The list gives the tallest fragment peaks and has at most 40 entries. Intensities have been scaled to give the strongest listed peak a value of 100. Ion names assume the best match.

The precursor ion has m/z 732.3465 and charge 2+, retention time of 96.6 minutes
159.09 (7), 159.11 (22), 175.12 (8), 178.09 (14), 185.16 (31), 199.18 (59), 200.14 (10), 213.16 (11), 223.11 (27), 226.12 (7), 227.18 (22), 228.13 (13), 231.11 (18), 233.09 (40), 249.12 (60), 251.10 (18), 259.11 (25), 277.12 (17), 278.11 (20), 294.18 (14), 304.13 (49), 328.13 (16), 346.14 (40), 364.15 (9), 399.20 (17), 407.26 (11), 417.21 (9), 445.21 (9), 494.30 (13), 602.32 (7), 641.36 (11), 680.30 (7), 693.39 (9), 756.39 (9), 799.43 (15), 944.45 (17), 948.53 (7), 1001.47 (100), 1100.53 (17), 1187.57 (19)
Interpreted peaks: 294.18: y2 +FK, 407.26: y3 +L, 494.30: y4 +S, 641.36: y5 +F, 756.39: y6 +D, 944.45: y8 +GM, 1001.47: y9 +G, 1100.53: y10 +V, 1187.57: y11 +S, 277.12: b2 +EF, 364.15: b3 +S, 259.11: b2-H2O, 346.14: b3-H2O, 445.21: b4-H2O, 249.12: a2
Possible identities:
1. EFSVGGMDFSLFK	confident, 99%
PTMs: none
Chemical formula: C68H98N14O20S
Share of listed intensity explained: 44%
Cleavages seen: 9 of 12
Order taken from the database: E1-F2, G6-M7, F12-K13

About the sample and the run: Sample source (organism): Bos taurus. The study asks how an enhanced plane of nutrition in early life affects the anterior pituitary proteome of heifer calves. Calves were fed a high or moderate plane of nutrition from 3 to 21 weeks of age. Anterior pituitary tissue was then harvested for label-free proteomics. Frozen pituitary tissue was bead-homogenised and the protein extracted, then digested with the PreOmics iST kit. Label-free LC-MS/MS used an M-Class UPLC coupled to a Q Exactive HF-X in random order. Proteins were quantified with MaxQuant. The digesting enzyme was trypsin. For these spectra the fragmentation method was HCD.